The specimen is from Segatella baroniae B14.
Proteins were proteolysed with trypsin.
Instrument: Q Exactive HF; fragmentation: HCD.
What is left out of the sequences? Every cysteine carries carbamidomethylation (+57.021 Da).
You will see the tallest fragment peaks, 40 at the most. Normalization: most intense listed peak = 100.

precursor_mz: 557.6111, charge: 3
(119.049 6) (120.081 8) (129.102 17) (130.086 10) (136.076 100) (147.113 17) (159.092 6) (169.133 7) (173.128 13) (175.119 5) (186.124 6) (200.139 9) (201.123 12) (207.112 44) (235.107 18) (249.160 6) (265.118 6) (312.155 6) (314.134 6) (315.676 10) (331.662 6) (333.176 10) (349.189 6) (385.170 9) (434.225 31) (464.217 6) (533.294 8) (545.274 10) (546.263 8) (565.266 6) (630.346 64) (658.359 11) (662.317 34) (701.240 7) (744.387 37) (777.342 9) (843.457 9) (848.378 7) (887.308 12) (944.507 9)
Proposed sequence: AYESLYTVNPVTGEK
Est. probability: 99%
Modified residues: none
Calculated mass: 1669.8199 Da
Precursor mass error: -5.0 ppm
Bond coverage: 9 of 14
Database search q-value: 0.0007
Source protein: GldK (gldK, D8DU43)
Location: 155-169
Protein's organism: Segatella baroniae
Precursor neutral mass: 1669.811 Da
Fragment matches: 136.076 = imm. Y, 630.346 = y6, 207.112 = a2, 744.387 = y7, 434.225 = y4, 235.107 = b2, 147.113 = y1, 129.102 = y1-H2O, 173.128 = int SL-CO, 201.123 = int SL, 130.086 = y1-NH3, 333.176 = y3, 315.676 = y6^2, 944.507 = y9, 843.457 = y8, 533.294 = y5, 265.118 = int YT